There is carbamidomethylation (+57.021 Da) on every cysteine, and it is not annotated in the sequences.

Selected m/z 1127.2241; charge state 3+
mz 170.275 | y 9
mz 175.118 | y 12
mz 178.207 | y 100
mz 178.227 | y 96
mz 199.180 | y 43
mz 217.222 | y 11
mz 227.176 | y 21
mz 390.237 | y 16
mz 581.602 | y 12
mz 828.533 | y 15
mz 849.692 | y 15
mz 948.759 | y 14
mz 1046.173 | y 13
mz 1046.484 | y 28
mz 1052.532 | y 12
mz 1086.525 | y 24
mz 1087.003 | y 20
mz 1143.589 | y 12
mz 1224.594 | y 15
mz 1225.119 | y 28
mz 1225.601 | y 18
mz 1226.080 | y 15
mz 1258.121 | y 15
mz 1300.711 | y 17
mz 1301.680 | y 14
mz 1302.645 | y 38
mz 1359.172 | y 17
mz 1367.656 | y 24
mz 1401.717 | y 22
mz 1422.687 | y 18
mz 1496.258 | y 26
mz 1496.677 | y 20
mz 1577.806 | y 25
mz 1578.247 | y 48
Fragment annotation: y_1 +R 175.12 | y_8 828.53 | y_13 1401.72 | y_19++ 1086.53 | y_21++ +YI 1224.59 | y_23++ +GV 1302.65 | b_2 +II 227.18 | b_3 +Y 390.24 | y_25-NH3++ 1422.69 | a_2 199.18
Sequence: IIYEQEGVYIHSSCGK(+114.04)TNDQDGLISGILR - 90%
Modified residues: a diglycine remnant of ubiquitin on K16
Formula: C145H231N41O50S
Mass error: -0.3 ppm
Protein's organism: Homo sapiens
Precursor neutral mass: 3378.650 Da
Order not shown by the fragments: E4-E6, G7-V8, Y9-I10, H11-K16, T17-D21, G22-L28

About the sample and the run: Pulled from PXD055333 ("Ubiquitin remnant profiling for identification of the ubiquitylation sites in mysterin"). This sample is of Homo sapiens origin. Recorded for this sample: strain: HEK293T; material: cells; genotype: mysterin RING finger and ATPase mutant (H4014N/K2426A/K2775A) overexpression; extract: K-ε-GG ubiquitin remnant peptide enrichment. Digested with trypsin. Run on Orbitrap Fusion Lumos, fragmented with HCD.